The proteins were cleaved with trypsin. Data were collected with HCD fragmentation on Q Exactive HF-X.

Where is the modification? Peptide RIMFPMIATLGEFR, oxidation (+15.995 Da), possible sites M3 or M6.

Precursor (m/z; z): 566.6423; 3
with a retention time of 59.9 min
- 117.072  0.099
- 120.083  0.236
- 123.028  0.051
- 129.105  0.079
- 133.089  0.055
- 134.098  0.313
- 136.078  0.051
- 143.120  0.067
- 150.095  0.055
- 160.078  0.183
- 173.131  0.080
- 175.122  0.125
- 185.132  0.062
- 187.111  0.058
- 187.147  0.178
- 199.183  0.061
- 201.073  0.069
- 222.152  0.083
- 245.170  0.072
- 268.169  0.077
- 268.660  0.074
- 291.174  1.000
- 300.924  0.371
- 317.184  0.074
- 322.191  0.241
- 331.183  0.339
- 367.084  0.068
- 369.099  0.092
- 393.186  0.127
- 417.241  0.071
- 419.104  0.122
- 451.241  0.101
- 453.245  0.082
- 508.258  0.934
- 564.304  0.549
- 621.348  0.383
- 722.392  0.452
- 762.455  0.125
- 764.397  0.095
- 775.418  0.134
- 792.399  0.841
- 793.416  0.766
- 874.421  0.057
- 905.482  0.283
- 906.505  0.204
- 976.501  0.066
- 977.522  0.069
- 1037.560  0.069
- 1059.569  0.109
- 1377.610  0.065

Checked against b5++ at 331.183, b4 at 564.304 and y9 at 1037.560: M3 fits, no fit for M6. The site is M3, that is, RIM[+15.9949]FPMIATLGEFR.

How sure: 0.99
Annotation:
* 120.083 = imm(F)
* 175.122 = y1
* 185.132 = int. IA
* 322.191 = y2
* 331.183 = b5++
* 451.241 = y3
* 453.245 = b7++
* 508.258 = y4
* 564.304 = b4
* 621.348 = y5
* 722.392 = y6
* 775.418 = y7-H2O
* 792.399 = b6
* 905.482 = b7
* 906.505 = y8
* 1037.560 = y9
* 1059.569 = b9-H2O